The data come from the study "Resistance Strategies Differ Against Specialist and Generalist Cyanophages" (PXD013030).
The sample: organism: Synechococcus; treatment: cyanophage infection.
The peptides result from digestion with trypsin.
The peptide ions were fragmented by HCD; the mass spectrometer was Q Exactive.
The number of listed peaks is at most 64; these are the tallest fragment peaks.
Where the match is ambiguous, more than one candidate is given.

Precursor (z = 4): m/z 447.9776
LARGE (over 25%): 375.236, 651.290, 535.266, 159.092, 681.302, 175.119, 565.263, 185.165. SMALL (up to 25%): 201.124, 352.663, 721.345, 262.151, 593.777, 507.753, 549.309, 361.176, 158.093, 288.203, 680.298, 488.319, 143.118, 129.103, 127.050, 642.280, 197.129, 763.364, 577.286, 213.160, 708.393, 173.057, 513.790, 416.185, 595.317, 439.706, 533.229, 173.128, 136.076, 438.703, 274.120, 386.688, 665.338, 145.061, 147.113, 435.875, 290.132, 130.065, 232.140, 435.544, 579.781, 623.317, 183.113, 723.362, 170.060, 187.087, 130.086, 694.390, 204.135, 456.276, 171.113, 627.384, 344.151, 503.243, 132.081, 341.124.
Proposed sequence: RGSDEARLEN[Deamidated]GDISLR (prob. 98%)
Mods: deamidation on N10; Molecular formula: C71H121N25O29; Intensity explained: 38%; Bonds covered: 9 of 15; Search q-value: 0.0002; Neutral mass: 1787.881 Da; Stretches of unproven order: R1-D4, E5-R7, L8-E9
Explained peaks:
158.093 → y1-NH3+
175.119 → y1+
288.203 → y2+
375.236 → y3+
386.688 → b7++
416.185 → b4+
488.319 → y4+
507.753 → b9++
565.263 → b10++
593.777 → b11++
642.280 → b12-H2O++
651.290 → b12++